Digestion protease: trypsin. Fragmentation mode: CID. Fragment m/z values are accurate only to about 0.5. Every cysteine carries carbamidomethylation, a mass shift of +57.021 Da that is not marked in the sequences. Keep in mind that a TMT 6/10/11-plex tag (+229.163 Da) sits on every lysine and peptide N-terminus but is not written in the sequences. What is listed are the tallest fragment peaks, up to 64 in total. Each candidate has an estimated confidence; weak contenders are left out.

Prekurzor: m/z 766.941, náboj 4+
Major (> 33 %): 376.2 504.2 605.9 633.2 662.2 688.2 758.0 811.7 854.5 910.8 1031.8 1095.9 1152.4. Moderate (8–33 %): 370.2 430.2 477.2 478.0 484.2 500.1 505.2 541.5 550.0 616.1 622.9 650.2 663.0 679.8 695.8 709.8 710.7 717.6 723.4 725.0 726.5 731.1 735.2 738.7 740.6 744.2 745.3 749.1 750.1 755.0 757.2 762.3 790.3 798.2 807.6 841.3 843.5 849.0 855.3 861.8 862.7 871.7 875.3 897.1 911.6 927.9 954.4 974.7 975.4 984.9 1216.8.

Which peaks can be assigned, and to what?
y1 376.2
y2 504.2
y3 633.2
y4 762.3
y5 875.3
y8++ 622.9
y11++ 807.6
y13++ 927.9
b5 841.3
b6 954.4
b8++ 605.9
b10++ 726.5
b11++ 790.3
b12++ 854.5
b13++ 910.8
b15++ 1031.8
b16++ 1095.9
b17++ 1152.4
b18++ 1216.8
y2 iso1 505.2

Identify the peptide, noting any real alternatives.
LQLEQIQQLQQQLQLQLEEQK
Match probability: 0.99
Lower-ranked matches: -

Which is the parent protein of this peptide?
Protein bassoon (Bsn, O88737), residues 2458 to 2478.

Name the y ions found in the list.
y1, y2, y3, y4, y5, y8, y11 and y13.

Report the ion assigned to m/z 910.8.
For m/z 910.8, the assignment is b13++: the first 13 residues (LQLEQIQQLQQQL), charge 2+.